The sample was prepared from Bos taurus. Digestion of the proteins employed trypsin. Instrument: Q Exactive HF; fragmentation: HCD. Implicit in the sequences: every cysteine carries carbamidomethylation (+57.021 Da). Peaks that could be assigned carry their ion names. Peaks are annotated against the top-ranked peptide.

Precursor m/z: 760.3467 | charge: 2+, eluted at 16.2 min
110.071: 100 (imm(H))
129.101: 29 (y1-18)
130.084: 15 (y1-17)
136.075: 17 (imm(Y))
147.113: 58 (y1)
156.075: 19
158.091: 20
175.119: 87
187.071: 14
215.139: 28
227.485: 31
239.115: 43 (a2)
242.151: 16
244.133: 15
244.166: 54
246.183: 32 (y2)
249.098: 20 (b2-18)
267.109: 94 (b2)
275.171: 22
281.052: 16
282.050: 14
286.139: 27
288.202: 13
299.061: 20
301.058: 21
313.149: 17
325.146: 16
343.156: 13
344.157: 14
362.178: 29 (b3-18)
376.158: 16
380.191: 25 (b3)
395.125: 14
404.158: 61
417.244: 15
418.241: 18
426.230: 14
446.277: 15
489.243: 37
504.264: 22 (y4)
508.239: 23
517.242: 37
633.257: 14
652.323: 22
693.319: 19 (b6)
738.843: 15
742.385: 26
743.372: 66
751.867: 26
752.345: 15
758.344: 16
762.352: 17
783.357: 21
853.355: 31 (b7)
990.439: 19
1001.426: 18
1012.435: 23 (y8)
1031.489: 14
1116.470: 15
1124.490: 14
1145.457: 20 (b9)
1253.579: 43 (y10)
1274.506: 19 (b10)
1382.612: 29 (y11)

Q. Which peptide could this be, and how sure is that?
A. HELQANCYEEVK (0.99)